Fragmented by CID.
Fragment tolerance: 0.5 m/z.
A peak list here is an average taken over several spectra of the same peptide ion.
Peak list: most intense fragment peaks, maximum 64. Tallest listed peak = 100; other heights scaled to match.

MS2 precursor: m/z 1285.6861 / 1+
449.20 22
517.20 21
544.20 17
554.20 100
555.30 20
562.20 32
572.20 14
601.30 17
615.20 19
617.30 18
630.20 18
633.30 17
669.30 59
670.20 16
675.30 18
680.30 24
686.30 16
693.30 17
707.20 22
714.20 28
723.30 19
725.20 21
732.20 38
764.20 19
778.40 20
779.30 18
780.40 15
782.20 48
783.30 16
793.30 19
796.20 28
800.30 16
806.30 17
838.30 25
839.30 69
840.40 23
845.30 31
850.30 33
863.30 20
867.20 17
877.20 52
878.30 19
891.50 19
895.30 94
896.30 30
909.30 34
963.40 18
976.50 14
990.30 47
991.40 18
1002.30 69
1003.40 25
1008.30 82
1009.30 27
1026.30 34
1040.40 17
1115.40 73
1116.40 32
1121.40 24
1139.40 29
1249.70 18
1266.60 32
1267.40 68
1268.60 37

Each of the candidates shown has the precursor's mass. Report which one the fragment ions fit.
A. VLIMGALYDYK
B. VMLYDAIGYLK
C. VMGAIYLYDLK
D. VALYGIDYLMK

D fits best.

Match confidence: firm, 99%
Assignments: 554.20 y4, 669.30 y5, 782.20 y6, 839.30 y7, 1002.30 y8, 1115.40 y9, 617.30 b6, 732.20 b7, 895.30 b8, 1008.30 b9, 1139.40 b10, 764.20 y6-H2O, 714.20 b7-H2O, 877.20 b8-H2O, 990.30 b9-H2O, 1121.40 b10-H2O, 867.20 a8, 555.30 y4 13C, 670.20 y5 13C, 783.30 y6 13C, 840.40 y7 13C, 878.30 b8-H2O 13C, 896.30 b8 13C, 991.40 b9-H2O 13C, 1003.40 y8 13C, 1009.30 b9 13C, 1116.40 y9 13C